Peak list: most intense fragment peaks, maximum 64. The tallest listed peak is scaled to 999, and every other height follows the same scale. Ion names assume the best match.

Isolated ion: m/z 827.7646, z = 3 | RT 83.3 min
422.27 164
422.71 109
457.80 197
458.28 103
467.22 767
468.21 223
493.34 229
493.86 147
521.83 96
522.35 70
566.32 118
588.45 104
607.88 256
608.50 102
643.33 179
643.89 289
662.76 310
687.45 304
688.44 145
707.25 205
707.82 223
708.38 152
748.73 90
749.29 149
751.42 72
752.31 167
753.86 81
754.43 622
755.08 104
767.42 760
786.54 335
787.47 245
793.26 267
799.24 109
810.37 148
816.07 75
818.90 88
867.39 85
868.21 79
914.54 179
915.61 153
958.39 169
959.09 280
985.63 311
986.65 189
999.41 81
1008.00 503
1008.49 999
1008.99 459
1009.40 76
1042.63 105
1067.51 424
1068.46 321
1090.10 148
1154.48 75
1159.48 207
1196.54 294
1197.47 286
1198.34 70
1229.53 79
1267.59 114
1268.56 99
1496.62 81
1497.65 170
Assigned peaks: 1008.49 -> b19 2+, 467.22 -> y3, 1067.51 -> y9, 786.54 -> b5, 1068.46 -> y9 13C, 985.63 -> b8, 662.76 -> y12 2+, 687.45 -> b4, 1196.54 -> y10, 607.88 -> b11 2+, 468.21 -> y3 13C, 707.82 -> b13 2+, 986.65 -> b8 13C, 914.54 -> b7, 643.33 -> b12 2+, 958.39 -> b18 2+, 752.31 -> y6, 749.29 -> y14 2+, 688.44 -> b4 13C, 566.32 -> y4, 1267.59 -> y11, 1042.63 -> b9, 588.45 -> b3, 1268.56 -> y11 13C, 867.39 -> y7, 1496.62 -> y14, 1154.48 -> b21 2+, 751.42 -> b14 2+
Proposed peptide: (+304.21)-GILVVGAAGN(+0.98)GAESLDDAVYER - 95%
Mods: a TMTpro tag on the N-terminus and deamidation on N10 | Calculated monoisotopic mass: 2480.2719 Da | Cleavages seen: 16 of 21 | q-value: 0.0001 | Neutral mass: 2480.272 Da

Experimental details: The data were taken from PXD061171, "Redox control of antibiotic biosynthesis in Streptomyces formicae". Species sampled: Streptomyces formicae. Sample conditions: material: whole-cell biomass; medium: SFM agar; time: 5 days growth. Digestion protease: trypsin. Note that the data were acquired on Orbitrap Eclipse with CID fragmentation. Fragment m/z values are accurate only to about 0.5.